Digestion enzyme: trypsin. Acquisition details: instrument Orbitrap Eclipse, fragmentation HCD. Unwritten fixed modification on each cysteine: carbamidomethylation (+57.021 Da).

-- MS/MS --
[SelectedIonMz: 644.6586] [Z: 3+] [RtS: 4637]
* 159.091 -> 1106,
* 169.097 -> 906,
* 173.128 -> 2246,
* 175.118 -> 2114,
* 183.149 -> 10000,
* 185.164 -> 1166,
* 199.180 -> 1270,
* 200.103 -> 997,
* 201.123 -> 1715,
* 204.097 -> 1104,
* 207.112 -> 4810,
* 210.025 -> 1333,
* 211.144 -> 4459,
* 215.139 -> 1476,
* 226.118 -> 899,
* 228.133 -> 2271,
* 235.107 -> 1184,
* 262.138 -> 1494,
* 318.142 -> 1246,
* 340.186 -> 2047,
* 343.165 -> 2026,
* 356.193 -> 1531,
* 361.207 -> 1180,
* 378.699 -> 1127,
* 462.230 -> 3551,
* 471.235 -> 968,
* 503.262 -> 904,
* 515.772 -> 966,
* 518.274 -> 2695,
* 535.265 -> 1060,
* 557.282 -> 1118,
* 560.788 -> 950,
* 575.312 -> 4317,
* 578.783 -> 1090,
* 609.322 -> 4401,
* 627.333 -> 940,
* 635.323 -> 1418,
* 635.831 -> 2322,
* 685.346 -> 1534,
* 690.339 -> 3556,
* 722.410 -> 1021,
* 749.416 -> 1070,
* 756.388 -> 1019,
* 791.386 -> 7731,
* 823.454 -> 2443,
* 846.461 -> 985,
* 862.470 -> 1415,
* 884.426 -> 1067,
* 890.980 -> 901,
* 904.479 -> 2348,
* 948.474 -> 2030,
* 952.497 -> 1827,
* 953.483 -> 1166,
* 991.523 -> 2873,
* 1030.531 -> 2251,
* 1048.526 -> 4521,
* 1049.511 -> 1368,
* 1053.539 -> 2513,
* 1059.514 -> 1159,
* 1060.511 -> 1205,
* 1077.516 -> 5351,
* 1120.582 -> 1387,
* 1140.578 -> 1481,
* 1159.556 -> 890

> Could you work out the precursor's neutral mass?
1930.954 Da [(m/z − 1.00728) × 3].

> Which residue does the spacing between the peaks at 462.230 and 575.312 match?
Here the gap is 113.082, a match for leucine or isoleucine (L/I) with its residue mass of 113.084.

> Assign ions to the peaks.
y1 175.118, y4 462.230, y5 575.312, y6 690.339, y7 791.386, y8 904.479, y10 1048.526, b2 228.133, b3 343.165, b5 557.282, b7 685.346, b8 756.388, y11-NH3 1159.556, internal-AGA 200.103

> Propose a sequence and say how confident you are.
- VQDLTAGAQGSLTDIGTER [0.99]

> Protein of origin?
Alpha-taxilin (Txlna, G3H949), residues 485 to 503.